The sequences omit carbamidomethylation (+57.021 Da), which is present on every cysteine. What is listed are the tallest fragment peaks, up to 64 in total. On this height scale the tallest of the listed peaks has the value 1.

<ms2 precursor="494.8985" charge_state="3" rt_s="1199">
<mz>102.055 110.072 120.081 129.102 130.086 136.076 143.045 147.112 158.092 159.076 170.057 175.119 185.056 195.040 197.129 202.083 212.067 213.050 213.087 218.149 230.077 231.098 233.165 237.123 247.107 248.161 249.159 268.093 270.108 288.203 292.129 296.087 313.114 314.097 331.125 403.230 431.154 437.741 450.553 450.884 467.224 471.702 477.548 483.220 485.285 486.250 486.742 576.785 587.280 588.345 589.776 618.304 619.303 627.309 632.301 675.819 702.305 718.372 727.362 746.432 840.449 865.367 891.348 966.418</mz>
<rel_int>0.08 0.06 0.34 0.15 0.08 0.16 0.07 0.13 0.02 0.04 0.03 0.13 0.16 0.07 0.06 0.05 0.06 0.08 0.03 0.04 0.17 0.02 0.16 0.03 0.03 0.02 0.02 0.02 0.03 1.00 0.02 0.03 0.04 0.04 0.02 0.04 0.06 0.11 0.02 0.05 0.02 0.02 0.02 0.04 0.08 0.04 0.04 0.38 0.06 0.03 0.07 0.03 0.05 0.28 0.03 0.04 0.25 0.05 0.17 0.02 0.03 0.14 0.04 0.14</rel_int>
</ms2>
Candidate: DNTYN[Deamidated]RVSEDLR
Certainty: firm, 99%
Formula: C60H95N19O25 | Calculated mass: 1481.6747 Da | Explained intensity: 50% | Backbone bonds with an ion: 8 of 11 | Source protein: Fibrinogen alpha chain (FGA, P02671) | Observed mass: 1481.674 Da
Explained peaks: 102.055 = imm(E), 136.076 = imm(Y), 158.092 = y1-NH3, 175.119 = y1, 202.083 = a2, 212.067 = b2-H2O, 213.050 = b2-NH3, 230.077 = b2, 288.203 = y2, 313.114 = b3-H2O, 314.097 = b3-NH3, 331.125 = b3, 403.230 = y3, 437.741 = y7^2+, 486.250 = y8-H2O^2+, 486.742 = y8-NH3^2+, 576.785 = y9^2+, 618.304 = y10-H2O^2+, 619.303 = y5, 627.309 = y10^2+, 675.819 = y11-NH3^2+, 718.372 = y6

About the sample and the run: Species of origin: Homo sapiens. Sample details: material: blood plasma; clinical group: obesity; extract: undepleted plasma digest. The enzyme used for digestion was trypsin. Dissociation method: HCD.